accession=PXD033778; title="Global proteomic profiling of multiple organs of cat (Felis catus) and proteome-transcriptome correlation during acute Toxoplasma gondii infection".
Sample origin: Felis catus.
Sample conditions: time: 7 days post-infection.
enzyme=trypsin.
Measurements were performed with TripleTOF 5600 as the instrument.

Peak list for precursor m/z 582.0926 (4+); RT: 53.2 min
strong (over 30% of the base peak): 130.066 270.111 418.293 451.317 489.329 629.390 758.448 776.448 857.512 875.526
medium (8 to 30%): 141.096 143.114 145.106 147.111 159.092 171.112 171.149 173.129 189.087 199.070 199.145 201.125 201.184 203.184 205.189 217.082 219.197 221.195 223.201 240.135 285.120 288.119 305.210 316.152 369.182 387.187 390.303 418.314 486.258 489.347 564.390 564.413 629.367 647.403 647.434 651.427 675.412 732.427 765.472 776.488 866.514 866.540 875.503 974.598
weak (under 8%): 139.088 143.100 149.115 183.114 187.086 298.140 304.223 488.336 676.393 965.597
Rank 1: (itraq8)-LAWTVVASEVVTNSLK(itraq8) (confidence 0.99)
Modified residues: an iTRAQ 8-plex tag on the N-terminus and an iTRAQ 8-plex tag on K16
Calculated mass: 2324.3565 Da
Precursor error: -6.5 ppm
Matched intensity: 61%
Cleavages seen: 12 of 15
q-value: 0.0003
Observed mass: 2324.341 Da
Order taken from the database: A7-V10
Peak labels: y1 = 451.317, y2 = 564.413, y3 = 651.427, y4 = 765.472, y5 = 866.514, y6 = 965.597, y10++ = 676.393, b1 = 418.293, b2 = 489.329, b3 = 675.412, b4 = 776.448, b5 = 875.526, b6 = 974.598, b4-H2O = 758.448, b5-H2O = 857.512, a1 = 390.303, int VA = 171.112, int VV-CO = 171.149, int SE-CO = 189.087, int SE-H2O = 199.070, int VV = 199.145, int SE = 217.082, int ASE = 288.119, int SEV-H2O = 298.140, int SEV = 316.152, int VASE = 387.187, W immonium = 159.092, tag ion = 305.210